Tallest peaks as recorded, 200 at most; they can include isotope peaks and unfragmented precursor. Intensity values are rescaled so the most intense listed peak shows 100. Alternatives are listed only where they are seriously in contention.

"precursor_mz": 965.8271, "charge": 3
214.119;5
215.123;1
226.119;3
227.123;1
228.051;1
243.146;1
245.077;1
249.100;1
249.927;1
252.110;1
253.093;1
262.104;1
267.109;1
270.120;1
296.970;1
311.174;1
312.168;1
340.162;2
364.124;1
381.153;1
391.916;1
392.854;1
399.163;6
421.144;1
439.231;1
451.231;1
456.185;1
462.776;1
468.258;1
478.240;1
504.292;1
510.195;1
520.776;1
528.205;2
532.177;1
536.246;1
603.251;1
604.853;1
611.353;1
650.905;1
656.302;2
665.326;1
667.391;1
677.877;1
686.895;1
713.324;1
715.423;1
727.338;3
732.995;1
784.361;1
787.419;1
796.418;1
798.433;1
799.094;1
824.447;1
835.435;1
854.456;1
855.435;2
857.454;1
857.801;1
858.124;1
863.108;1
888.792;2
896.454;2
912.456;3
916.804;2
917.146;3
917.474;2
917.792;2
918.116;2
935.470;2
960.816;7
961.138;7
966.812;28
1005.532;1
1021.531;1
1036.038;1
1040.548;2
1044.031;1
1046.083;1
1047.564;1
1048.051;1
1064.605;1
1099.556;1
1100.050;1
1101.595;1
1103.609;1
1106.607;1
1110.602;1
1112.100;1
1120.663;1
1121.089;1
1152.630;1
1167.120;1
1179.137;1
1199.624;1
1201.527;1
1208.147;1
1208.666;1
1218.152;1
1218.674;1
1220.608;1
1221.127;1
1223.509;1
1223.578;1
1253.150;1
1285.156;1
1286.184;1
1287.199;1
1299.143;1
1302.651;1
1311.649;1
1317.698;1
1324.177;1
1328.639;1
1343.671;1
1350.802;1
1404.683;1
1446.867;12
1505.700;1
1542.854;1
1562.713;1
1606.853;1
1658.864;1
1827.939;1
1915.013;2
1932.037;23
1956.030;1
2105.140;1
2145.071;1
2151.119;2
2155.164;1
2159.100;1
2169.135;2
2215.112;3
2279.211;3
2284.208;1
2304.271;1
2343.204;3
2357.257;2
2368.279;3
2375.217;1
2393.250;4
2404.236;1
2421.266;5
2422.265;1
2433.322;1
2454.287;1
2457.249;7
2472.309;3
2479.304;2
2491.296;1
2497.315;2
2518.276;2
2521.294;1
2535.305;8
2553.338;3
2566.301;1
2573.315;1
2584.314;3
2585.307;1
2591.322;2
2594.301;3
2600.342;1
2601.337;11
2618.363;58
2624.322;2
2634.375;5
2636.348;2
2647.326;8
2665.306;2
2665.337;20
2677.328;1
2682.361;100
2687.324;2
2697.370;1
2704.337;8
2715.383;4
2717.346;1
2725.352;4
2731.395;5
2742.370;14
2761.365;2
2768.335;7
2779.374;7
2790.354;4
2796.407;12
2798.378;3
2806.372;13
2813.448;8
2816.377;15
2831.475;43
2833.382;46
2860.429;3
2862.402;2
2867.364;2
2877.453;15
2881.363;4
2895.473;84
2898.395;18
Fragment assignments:
  262.104 y2 +NE
  399.163 y3 +H
  528.205 y4 +E
  656.302 y5 +K
  727.338 y6 +A
  912.456 y7 +K[Carbamidomethyl]
  1040.548 y8 +K
  520.776 y8 2+
  1328.639 y10 +C[Carbamidomethyl]Q
  1562.713 y12 +SM[Oxidation]
  2215.112 y18
  2343.204 y19 +K
  2457.249 y20 +N
  2682.361 y22 +PQ
  2796.407 y23 +N
  214.119 b2 +VN
  311.174 b3 +P
  439.231 b4 +Q
  667.391 b12 2+
  2169.135 b18
  2368.279 b20 +AK
  2497.315 b21 +E
  2634.375 b22 +H
  1317.698 b22 2+
  245.077 y2-NH3
  381.153 y3-H2O
  510.195 y4-H2O
  2279.211 y19-CH4SO
  2393.250 y20-CH4SO
  1220.608 y20-NH3 2+
  2521.294 y21-CH4SO
  2618.363 y22-CH4SO
  2665.337 y22-NH3
  2779.374 y23-NH3
  536.246 b5-NH3
  855.435 b15-H2O 2+
  2105.140 b18-CH4SO
  2151.119 b18-H2O
  2304.271 b20-CH4SO
  2433.322 b21-CH4SO
  2479.304 b21-H2O
  2731.395 b23-NH3
  2895.473 precursor
  340.162 int. NPQ
  468.258 int. PQNK
  215.123 b2 isotope
Candidates: {"VNPQNKAARLQISM[Oxidation]C[Carbamidomethyl]QKK[Carbamidomethyl]AKEHNE": "long shot", "VNPQNKAARLQISM[Oxidation]C[Carbamidomethyl]QK[Carbamidomethyl]KAKEHNE": "long shot"}
Measured neutral mass: 2894.459 Da

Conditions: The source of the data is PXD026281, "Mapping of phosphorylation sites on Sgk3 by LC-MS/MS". The biological material was derived from Homo sapiens. Sample conditions: strain: HEK 293T cells (expression host); material: purified recombinant Sgk3 protein; extract: GluC digest. The protease here was Glu-C. Instrument used: Q Exactive. Processing: isotope clusters collapsed and converted to charge 1; other peaks left as measured.